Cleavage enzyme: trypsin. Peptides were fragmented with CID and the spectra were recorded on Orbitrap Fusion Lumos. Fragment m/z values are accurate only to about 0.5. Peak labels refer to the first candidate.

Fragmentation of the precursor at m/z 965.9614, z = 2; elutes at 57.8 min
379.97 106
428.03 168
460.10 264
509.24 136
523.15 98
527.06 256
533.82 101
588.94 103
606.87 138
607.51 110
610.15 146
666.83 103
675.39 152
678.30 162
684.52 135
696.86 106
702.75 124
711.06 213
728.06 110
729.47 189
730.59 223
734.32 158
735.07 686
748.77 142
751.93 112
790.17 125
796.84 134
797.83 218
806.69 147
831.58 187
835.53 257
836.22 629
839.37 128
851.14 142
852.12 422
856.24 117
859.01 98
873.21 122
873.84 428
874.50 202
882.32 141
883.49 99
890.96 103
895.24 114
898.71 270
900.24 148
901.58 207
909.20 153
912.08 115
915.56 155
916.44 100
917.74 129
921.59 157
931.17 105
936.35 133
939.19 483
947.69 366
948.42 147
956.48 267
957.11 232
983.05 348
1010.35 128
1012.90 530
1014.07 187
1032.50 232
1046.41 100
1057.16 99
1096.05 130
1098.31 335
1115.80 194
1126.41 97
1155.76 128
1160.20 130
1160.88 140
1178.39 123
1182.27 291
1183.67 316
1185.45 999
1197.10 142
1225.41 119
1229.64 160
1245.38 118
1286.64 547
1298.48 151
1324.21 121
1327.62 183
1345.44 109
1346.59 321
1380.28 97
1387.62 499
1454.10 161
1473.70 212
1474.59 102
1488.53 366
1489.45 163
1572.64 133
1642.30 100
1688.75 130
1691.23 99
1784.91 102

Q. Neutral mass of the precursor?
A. The m/z less the proton mass (1.00728), all multiplied by 2, is 1929.908 Da.

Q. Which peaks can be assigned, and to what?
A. 460.10 [y4] | 678.30 [y6 +AF] | 735.07 [y7 +G] | 836.22 [y8 +T] | 983.05 [y9 +F] | 1098.31 [y10 +D] | 1185.45 [y11 +S] | 1286.64 [y12 +T] | 1387.62 [y13 +T] | 1488.53 [y14 +T] | 1688.75 [y16 +SI] | 948.42 [b9] | 527.06 [b5-NH3] | 931.17 [b9-NH3] | 1178.39 [b11-H2O] | 957.11 [precursor-H2O 2+] | 1489.45 [y14 isotope]

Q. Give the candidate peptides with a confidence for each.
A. QNSITTTSDFTGAFNQAK, probability 99%

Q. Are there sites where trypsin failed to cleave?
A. Count: 0.

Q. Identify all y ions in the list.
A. y4, y6, y7, y8, y9, y10, y11, y12, y13, y14 and y16.

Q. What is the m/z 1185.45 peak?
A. Peak m/z 1185.45 -> y11: the last 11 residues (SDFTGAFNQAK), charge 1+.